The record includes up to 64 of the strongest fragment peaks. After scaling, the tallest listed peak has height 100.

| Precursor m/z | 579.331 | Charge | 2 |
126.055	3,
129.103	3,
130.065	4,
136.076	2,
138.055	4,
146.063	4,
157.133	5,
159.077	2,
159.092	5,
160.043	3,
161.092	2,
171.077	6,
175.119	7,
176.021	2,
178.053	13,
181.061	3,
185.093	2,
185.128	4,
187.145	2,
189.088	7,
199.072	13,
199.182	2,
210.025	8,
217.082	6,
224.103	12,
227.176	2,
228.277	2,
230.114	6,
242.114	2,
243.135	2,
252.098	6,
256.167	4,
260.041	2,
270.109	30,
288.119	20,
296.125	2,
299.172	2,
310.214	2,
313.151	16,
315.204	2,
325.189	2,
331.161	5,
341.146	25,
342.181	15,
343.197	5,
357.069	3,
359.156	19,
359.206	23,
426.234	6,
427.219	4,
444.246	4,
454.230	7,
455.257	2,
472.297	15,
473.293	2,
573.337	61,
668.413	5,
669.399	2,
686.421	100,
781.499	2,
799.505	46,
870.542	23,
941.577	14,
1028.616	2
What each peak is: 175.119 is y1, 359.206 is y3, 573.337 is y5, 686.421 is y6, 799.505 is y7, 870.542 is y8, 941.577 is y9, 1028.616 is y10, 217.082 is b2, 288.119 is b3, 359.156 is b4, 342.181 is y3-NH3, 668.413 is y6-H2O, 669.399 is y6-NH3, 781.499 is y7-H2O, 199.072 is b2-H2O, 270.109 is b3-H2O, 341.146 is b4-H2O, 454.230 is b5-H2O, 189.088 is a2, 331.161 is a4, 157.133 is int AI-CO, 159.077 is int SA, 185.093 is int PS, 185.128 is int AI, 199.182 is int IL-CO, 227.176 is int IL, 230.114 is int SAA, 256.167 is int AAI, 343.197 is int SAAI
Candidates:
1. ESAAILTLPSR (0.99)
Mods: none | Chemical formula: C50H88N14O17 | Intensity explained: 75% | Bonds covered: 8 of 10 | Observed mass: 1156.647 Da

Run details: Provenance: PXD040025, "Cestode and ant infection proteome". The sample analysed here came from Temnothorax nylanderi. Proteins were digested with trypsin. MS/MS on Q Exactive HF, fragmentation by HCD.